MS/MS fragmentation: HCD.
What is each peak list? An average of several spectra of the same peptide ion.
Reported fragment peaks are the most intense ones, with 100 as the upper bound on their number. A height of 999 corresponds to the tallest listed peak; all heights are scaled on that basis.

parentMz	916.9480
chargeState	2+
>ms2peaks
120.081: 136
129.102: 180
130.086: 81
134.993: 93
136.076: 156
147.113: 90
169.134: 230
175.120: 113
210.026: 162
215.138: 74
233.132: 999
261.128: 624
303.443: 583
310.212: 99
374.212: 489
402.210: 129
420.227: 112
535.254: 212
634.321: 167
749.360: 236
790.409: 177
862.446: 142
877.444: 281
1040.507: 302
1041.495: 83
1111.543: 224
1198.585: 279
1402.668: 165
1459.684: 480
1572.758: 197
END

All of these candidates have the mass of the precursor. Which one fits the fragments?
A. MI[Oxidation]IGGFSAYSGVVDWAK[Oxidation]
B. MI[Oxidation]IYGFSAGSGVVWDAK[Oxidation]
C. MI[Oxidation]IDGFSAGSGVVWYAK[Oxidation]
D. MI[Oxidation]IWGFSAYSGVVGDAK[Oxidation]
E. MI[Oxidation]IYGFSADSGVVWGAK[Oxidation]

Select A (MI[Oxidation]IGGFSAYSGVVDWAK[Oxidation]). Matched ions (b and y): 12 for A, 8 for B, 4 for C, 5 for D and 4 for E.

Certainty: 0.99
Ions assigned: {"120.081": "F immonium", "136.076": "Y immonium", "233.132": "a2", "261.128": "b2", "374.212": "b3", "402.210": "y3-H2O", "420.227": "y3", "535.254": "y4", "634.321": "y5", "790.409": "y7", "877.444": "y8", "1040.507": "y9", "1041.495": "y9 13C", "1111.543": "y10", "1198.585": "y11", "1402.668": "y13", "1459.684": "y14"}